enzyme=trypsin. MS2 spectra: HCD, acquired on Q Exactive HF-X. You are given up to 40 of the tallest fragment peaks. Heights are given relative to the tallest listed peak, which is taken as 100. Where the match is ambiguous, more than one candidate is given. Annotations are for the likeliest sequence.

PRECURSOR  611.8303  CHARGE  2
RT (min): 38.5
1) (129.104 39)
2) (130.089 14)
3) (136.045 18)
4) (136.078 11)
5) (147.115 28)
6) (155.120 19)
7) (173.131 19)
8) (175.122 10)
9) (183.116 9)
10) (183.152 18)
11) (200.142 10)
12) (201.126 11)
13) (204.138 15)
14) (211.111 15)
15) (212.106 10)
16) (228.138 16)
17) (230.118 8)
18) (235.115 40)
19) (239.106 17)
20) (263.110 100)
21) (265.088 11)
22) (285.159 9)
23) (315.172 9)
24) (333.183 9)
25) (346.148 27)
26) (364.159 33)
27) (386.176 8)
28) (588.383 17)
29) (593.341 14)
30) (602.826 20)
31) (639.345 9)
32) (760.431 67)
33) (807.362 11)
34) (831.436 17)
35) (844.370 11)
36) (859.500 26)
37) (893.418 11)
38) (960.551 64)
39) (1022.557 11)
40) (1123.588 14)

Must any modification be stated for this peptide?
Yes. Modification entry: dioxidation on M2.

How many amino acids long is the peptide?
11 residues.

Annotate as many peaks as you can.
147.115 y1
588.383 y5
760.431 y7
859.500 y8
960.551 y9
1123.588 y10
263.110 b2
364.159 b3
129.104 y1-H2O
130.089 y1-NH3
346.148 b3-H2O
235.115 a2
602.826 precursor-H2O++
173.131 internal TV-CO
183.116 internal TV-H2O
201.126 internal TV
212.106 internal TQ-H2O
230.118 internal TQ
265.088 internal M(diox)T

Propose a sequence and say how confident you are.
VM(diox)TVGDTQLVK
Certainty: highly likely, 90%

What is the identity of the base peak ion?
mz=263.110; ion=b2; description=the first 2 residues (VM), charge 1+

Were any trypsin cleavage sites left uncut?
Count: 0.

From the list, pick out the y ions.
y1, y5, y7, y8, y9 and y10.

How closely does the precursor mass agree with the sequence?
Using the theoretical m/z of 611.8210, one obtains an error of +15.2 ppm.